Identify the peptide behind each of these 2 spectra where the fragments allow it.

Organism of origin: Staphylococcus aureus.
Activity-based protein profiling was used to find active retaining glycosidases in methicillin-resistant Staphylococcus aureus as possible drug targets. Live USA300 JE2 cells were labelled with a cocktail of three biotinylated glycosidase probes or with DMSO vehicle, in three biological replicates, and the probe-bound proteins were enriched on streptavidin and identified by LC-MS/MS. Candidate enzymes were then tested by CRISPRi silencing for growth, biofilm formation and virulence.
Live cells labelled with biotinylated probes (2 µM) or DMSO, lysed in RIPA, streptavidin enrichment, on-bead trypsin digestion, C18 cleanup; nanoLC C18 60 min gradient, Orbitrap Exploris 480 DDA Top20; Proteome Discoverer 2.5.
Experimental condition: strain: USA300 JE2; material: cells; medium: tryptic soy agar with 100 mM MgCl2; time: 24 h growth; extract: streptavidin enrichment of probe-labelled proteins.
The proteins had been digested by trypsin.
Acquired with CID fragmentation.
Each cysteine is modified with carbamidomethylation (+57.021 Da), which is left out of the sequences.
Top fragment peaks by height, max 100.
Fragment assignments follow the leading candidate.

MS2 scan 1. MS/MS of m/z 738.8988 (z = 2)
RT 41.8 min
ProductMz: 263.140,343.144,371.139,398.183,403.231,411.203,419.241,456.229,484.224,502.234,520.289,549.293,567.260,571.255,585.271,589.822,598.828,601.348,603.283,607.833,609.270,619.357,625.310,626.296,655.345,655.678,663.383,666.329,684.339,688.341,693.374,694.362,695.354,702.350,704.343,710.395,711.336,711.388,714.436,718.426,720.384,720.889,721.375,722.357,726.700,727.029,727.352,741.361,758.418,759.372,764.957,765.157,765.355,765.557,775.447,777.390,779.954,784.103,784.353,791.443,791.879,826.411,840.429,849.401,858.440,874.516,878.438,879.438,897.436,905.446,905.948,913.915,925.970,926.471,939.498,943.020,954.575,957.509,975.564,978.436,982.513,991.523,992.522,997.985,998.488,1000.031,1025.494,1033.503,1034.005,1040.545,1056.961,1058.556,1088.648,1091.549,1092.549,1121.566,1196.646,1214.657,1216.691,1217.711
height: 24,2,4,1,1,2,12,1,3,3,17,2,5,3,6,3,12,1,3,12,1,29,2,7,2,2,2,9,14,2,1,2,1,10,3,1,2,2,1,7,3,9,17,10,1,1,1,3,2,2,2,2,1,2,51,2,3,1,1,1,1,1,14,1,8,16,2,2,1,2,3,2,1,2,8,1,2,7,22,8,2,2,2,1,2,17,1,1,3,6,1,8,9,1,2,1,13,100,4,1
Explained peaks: y2 = 263.140, y3 = 419.241, y4 = 520.289, y5 = 619.357, y6 = 718.426, y7 = 775.447, y8 = 874.516, y9 = 975.564, y10 = 1088.648, b5 = 502.234, b6 = 603.283, b7 = 702.350, b8 = 759.372, b9 = 858.440, b10 = 957.509, b11 = 1058.556, b12 = 1214.657, b12^2 = 607.833, y5-H2O = 601.348, y7-NH3 = 758.418, b4-H2O = 371.139, b5-H2O = 484.224, b6-H2O = 585.271, b7-H2O = 684.339, b8-H2O = 741.361, b9-H2O = 840.429, b10-H2O = 939.498, b11-H2O = 1040.545, b12-H2O = 1196.646, b12-H2O^2 = 598.828
Likeliest peptide: EMGALTVGVVTRPF, secure, 99%
Modifications: none | Theoretical neutral mass: 1475.7806 Da | Backbone bonds with an ion: 9 of 13 | Specificity: one end was not made by the enzyme | Residues whose order the peaks leave open: E1-A4, P13-F14

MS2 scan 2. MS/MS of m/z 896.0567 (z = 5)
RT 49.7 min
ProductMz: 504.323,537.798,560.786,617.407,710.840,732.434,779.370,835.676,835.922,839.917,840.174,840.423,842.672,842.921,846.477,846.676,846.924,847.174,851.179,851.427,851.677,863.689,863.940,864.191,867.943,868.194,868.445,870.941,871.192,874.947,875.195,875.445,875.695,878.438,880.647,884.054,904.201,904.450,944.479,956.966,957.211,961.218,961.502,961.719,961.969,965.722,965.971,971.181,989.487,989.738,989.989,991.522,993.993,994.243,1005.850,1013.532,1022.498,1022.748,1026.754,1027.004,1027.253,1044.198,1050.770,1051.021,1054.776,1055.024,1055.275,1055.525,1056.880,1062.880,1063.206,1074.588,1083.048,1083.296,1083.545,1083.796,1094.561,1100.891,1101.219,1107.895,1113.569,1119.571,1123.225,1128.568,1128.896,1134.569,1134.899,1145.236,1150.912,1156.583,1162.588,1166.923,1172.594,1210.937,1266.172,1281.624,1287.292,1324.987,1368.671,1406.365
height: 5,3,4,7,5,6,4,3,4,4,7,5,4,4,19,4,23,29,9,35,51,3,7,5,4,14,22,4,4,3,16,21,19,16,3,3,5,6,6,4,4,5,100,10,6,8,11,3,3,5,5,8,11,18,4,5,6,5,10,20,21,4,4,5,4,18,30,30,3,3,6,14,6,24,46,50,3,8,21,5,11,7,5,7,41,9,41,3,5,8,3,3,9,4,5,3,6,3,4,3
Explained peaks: y4 = 504.323, y5 = 617.407, y6 = 732.434, y7 = 846.477, y8 = 961.502, y9 = 1074.588, y9^2 = 537.798, y30^3 = 1119.571, y31^3 = 1162.588, b7 = 779.370, b8 = 878.438, b9 = 991.522, b10^2 = 560.786, b13^2 = 710.840, b17^2 = 961.969, b27^3 = 1005.850, b28^3 = 1044.198, b29^3 = 1063.206, b30^3 = 1101.219, b31^3 = 1134.899, b32^3 = 1172.594, b33^3 = 1210.937, b35^3 = 1287.292, b36^3 = 1324.987, b37^3 = 1368.671, b38^3 = 1406.365, y8-NH3 = 944.479
Likeliest peptide: LGEHNIDVLEGNEQFINAAKIITHPNFN[Deamidated]GNTLDNDIMLIK, uncertain, 55%; or LGEHNIDVLEGNEQFINAAKIITHPN[Deamidated]FNGNTLDNDIMLIK, outside chance, 15%; or LGEHNIDVLEGNEQFINAAKIITHPNFNGN[Deamidated]TLDNDIMLIK, outside chance, 10%
The peaks do not settle the modification site.